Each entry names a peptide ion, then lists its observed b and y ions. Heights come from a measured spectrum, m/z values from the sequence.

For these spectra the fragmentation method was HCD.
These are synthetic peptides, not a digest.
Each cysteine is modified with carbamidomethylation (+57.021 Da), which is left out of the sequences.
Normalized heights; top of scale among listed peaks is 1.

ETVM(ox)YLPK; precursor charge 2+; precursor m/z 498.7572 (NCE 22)
	MZ: 147.113; y: 0.080; id: y1+
	MZ: 231.098; y: 0.060; id: b2+
	MZ: 244.166; y: 1.000; id: y2+
	MZ: 334.178; y: 0.050; id: y5++
	MZ: 357.250; y: 0.190; id: y3+
	MZ: 383.712; y: 0.220; id: y6++
	MZ: 434.236; y: 0.050; id: y7++
	MZ: 520.313; y: 0.260; id: y4+
	MZ: 640.265; y: 0.010; id: b5+
	MZ: 667.348; y: 0.310; id: y5+
	MZ: 753.349; y: 0.020; id: b6+
	MZ: 766.417; y: 0.170; id: y6+
	MZ: 867.464; y: 0.020; id: y7+

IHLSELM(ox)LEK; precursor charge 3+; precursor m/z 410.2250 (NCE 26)
	MZ: 147.113; y: 0.300; id: y1+
	MZ: 195.123; y: 0.010; id: y3++
	MZ: 251.150; y: 0.440; id: b2+
	MZ: 268.641; y: 0.090; id: y4++
	MZ: 276.155; y: 0.200; id: y2+
	MZ: 290.658; y: 0.060; id: b5++
	MZ: 325.183; y: 0.140; id: y5++
	MZ: 347.200; y: 0.040; id: b6++
	MZ: 364.234; y: 0.260; id: b3+
	MZ: 389.239; y: 1.000; id: y3+
	MZ: 420.718; y: 0.060; id: b7++
	MZ: 451.266; y: 0.130; id: b4+
	MZ: 536.275; y: 0.920; id: y4+
	MZ: 558.292; y: 0.080; id: y9++
	MZ: 580.309; y: 0.770; id: b5+
	MZ: 649.359; y: 0.120; id: y5+
	MZ: 693.393; y: 0.480; id: b6+
	MZ: 778.401; y: 0.010; id: y6+
	MZ: 840.428; y: 0.090; id: b7+
	MZ: 865.434; y: 0.030; id: y7+

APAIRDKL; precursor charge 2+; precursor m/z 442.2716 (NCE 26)
	MZ: 132.102; y: 0.020; id: y1+
	MZ: 169.097; y: 0.110; id: b2+
	MZ: 240.134; y: 0.040; id: b3+
	MZ: 260.197; y: 0.030; id: y2+
	MZ: 358.227; y: 0.040; id: y6++
	MZ: 376.724; y: 0.090; id: b7++
	MZ: 406.753; y: 1.000; id: y7++
	MZ: 531.325; y: 0.050; id: y4+
	MZ: 624.346; y: 0.050; id: b6+
	MZ: 644.409; y: 0.090; id: y5+
	MZ: 715.446; y: 0.370; id: y6+
	MZ: 752.441; y: 0.040; id: b7+
	MZ: 812.499; y: 0.090; id: y7+

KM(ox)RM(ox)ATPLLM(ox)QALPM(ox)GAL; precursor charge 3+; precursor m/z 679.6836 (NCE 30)
	MZ: 132.102; y: 0.130; id: y1+
	MZ: 203.139; y: 0.070; id: y2+
	MZ: 260.160; y: 0.030; id: y3+
	MZ: 376.183; y: 0.010; id: b6++
	MZ: 407.196; y: 0.020; id: y4+
	MZ: 481.252; y: 0.030; id: b8++
	MZ: 504.249; y: 0.410; id: y5+
	MZ: 537.794; y: 0.040; id: b9++
	MZ: 611.311; y: 0.070; id: b10++
	MZ: 617.333; y: 0.020; id: y6+
	MZ: 675.341; y: 0.140; id: b11++
	MZ: 710.859; y: 0.470; id: b12++
	MZ: 751.359; y: 0.030; id: b6+
	MZ: 767.401; y: 1.000; id: b13++
	MZ: 815.927; y: 0.020; id: b14++
	MZ: 816.428; y: 0.020; id: y8+
	MZ: 889.445; y: 0.040; id: b15++
	MZ: 917.956; y: 0.090; id: b16++
	MZ: 953.474; y: 0.030; id: b17++
	MZ: 1074.580; y: 0.020; id: b9+
	MZ: 1533.795; y: 0.010; id: b13+

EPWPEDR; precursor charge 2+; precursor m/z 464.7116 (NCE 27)
	MZ: 175.119; y: 0.050; id: y1+
	MZ: 227.103; y: 0.020; id: b2+
	MZ: 258.624; y: 0.210; id: y4++
	MZ: 290.146; y: 0.090; id: y2+
	MZ: 351.664; y: 0.050; id: y5++
	MZ: 400.190; y: 0.030; id: y6++
	MZ: 419.188; y: 0.070; id: y3+
	MZ: 516.241; y: 1.000; id: y4+
	MZ: 702.321; y: 0.190; id: y5+

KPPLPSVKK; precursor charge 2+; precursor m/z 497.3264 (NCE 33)
	MZ: 147.113; y: 0.373; id: y1+
	MZ: 226.155; y: 0.200; id: b2+
	MZ: 275.208; y: 0.133; id: y2+
	MZ: 374.276; y: 0.027; id: y3+
	MZ: 384.753; y: 0.107; id: y7++
	MZ: 424.274; y: 0.120; id: b8++
	MZ: 433.279; y: 1.000; id: y8++
	MZ: 436.292; y: 0.040; id: b4+
	MZ: 461.308; y: 0.013; id: y4+
	MZ: 533.345; y: 0.013; id: b5+
	MZ: 558.361; y: 0.600; id: y5+
	MZ: 620.377; y: 0.013; id: b6+
	MZ: 671.445; y: 0.080; id: y6+
	MZ: 719.445; y: 0.293; id: b7+
	MZ: 768.498; y: 0.960; id: y7+
	MZ: 847.540; y: 0.107; id: b8+
	MZ: 865.551; y: 0.507; id: y8+

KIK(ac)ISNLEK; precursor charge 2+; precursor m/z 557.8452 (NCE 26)
	MZ: 147.113; y: 0.718; id: y1+
	MZ: 242.186; y: 0.155; id: b2+
	MZ: 276.155; y: 0.324; id: y2+
	MZ: 389.239; y: 0.113; id: y3+
	MZ: 412.292; y: 0.197; id: b3+
	MZ: 420.271; y: 0.085; id: b7++
	MZ: 437.256; y: 0.056; id: y7++
	MZ: 493.798; y: 0.225; id: y8++
	MZ: 503.282; y: 0.028; id: y4+
	MZ: 525.376; y: 0.169; id: b4+
	MZ: 590.314; y: 0.380; id: y5+
	MZ: 612.408; y: 0.028; id: b5+
	MZ: 703.398; y: 0.479; id: y6+
	MZ: 726.451; y: 0.296; id: b6+
	MZ: 839.535; y: 0.479; id: b7+
	MZ: 873.504; y: 1.000; id: y7+
	MZ: 968.578; y: 0.648; id: b8+
	MZ: 986.588; y: 0.648; id: y8+

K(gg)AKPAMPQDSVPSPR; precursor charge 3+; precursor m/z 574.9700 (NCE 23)
	MZ: 228.632; y: 0.130; id: y4++
	MZ: 371.207; y: 0.090; id: b6++
	MZ: 419.734; y: 0.060; id: b7++
	MZ: 442.277; y: 0.070; id: b3+
	MZ: 456.257; y: 0.890; id: y4+
	MZ: 483.763; y: 0.190; id: b8++
	MZ: 491.751; y: 1.000; id: y9++
	MZ: 541.277; y: 0.070; id: b9++
	MZ: 555.325; y: 0.070; id: y5+
	MZ: 557.271; y: 0.060; id: y10++
	MZ: 584.793; y: 0.220; id: b10++
	MZ: 610.367; y: 0.060; id: b5+
	MZ: 634.327; y: 0.350; id: b11++
	MZ: 641.316; y: 0.060; id: y12++
	MZ: 642.357; y: 0.150; id: y6+
	MZ: 741.408; y: 0.740; id: b6+
	MZ: 757.384; y: 0.250; id: y7+
	MZ: 885.442; y: 0.060; id: y8+
	MZ: 982.495; y: 0.170; id: y9+
	MZ: 1267.646; y: 0.030; id: b11+

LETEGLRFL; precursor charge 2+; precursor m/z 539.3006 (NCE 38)
	MZ: 132.102; y: 0.060; id: y1+
	MZ: 243.134; y: 0.300; id: b2+
	MZ: 279.170; y: 0.060; id: y2+
	MZ: 344.182; y: 0.030; id: b3+
	MZ: 418.237; y: 0.070; id: y7++
	MZ: 435.271; y: 0.130; id: y3+
	MZ: 548.355; y: 0.070; id: y4+
	MZ: 605.377; y: 0.710; id: y5+
	MZ: 734.420; y: 0.310; id: y6+
	MZ: 835.467; y: 1.000; id: y7+
	MZ: 946.499; y: 0.150; id: b8+
	MZ: 964.510; y: 0.280; id: y8+

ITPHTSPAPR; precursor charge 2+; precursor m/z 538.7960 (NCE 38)
	MZ: 175.119; y: 0.030; id: y1+
	MZ: 215.139; y: 0.070; id: b2+
	MZ: 272.172; y: 0.040; id: y2+
	MZ: 343.209; y: 0.010; id: y3+
	MZ: 383.204; y: 0.580; id: y7++
	MZ: 431.730; y: 0.400; id: y8++
	MZ: 440.262; y: 0.210; id: y4+
	MZ: 482.254; y: 0.030; id: y9++
	MZ: 527.294; y: 0.360; id: y5+
	MZ: 628.341; y: 1.000; id: y6+
	MZ: 765.400; y: 0.280; id: y7+
	MZ: 862.453; y: 0.440; id: y8+
	MZ: 963.501; y: 0.010; id: y9+

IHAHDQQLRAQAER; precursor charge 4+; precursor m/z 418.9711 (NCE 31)
	MZ: 175.119; y: 0.320; id: y1+
	MZ: 230.127; y: 0.070; id: b4++
	MZ: 251.150; y: 0.170; id: b2+
	MZ: 287.640; y: 0.050; id: b5++
	MZ: 304.162; y: 0.020; id: y2+
	MZ: 322.187; y: 0.050; id: b3+
	MZ: 351.670; y: 0.040; id: b6++
	MZ: 365.701; y: 0.080; id: y6++
	MZ: 375.199; y: 0.090; id: y3+
	MZ: 415.699; y: 0.020; id: b7++
	MZ: 422.243; y: 0.300; id: y7++
	MZ: 451.232; y: 0.310; id: y11+++
	MZ: 459.246; y: 0.020; id: b4+
	MZ: 474.911; y: 0.390; id: y12+++
	MZ: 486.273; y: 0.410; id: y8++
	MZ: 503.257; y: 0.050; id: y4+
	MZ: 520.598; y: 1.000; id: y13+++
	MZ: 550.302; y: 0.560; id: y9++
	MZ: 574.294; y: 0.120; id: y5+
	MZ: 607.815; y: 0.640; id: y10++
	MZ: 676.345; y: 0.690; id: y11++
	MZ: 702.332; y: 0.020; id: b6+
	MZ: 711.863; y: 0.390; id: y12++

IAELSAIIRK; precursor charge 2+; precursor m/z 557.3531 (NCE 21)
	MZ: 147.113; y: 0.090; id: y1+
	MZ: 185.128; y: 0.360; id: b2+
	MZ: 303.214; y: 0.070; id: y2+
	MZ: 314.171; y: 0.580; id: b3+
	MZ: 400.771; y: 0.080; id: y7++
	MZ: 416.298; y: 0.180; id: y3+
	MZ: 427.255; y: 0.240; id: b4+
	MZ: 465.293; y: 0.850; id: y8++
	MZ: 484.300; y: 0.280; id: b9++
	MZ: 500.811; y: 0.500; id: y9++
	MZ: 529.382; y: 0.200; id: y4+
	MZ: 585.324; y: 0.100; id: b6+
	MZ: 600.419; y: 0.360; id: y5+
	MZ: 687.451; y: 1.000; id: y6+
	MZ: 800.535; y: 0.440; id: y7+
	MZ: 929.578; y: 0.420; id: y8+
	MZ: 967.594; y: 0.060; id: b9+
	MZ: 1000.615; y: 0.170; id: y9+

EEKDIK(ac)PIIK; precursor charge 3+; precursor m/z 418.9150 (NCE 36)
	MZ: 147.113; y: 0.560; id: y1+
	MZ: 235.670; y: 0.150; id: y4++
	MZ: 259.092; y: 0.010; id: b2+
	MZ: 260.197; y: 1.000; id: y2+
	MZ: 320.723; y: 0.020; id: y5++
	MZ: 373.281; y: 0.180; id: y3+
	MZ: 387.187; y: 0.030; id: b3+
	MZ: 470.334; y: 0.970; id: y4+
	MZ: 502.214; y: 0.170; id: b4+
	MZ: 615.298; y: 0.150; id: b5+
	MZ: 640.439; y: 0.070; id: y5+
	MZ: 785.404; y: 0.010; id: b6+
	MZ: 868.550; y: 0.020; id: y7+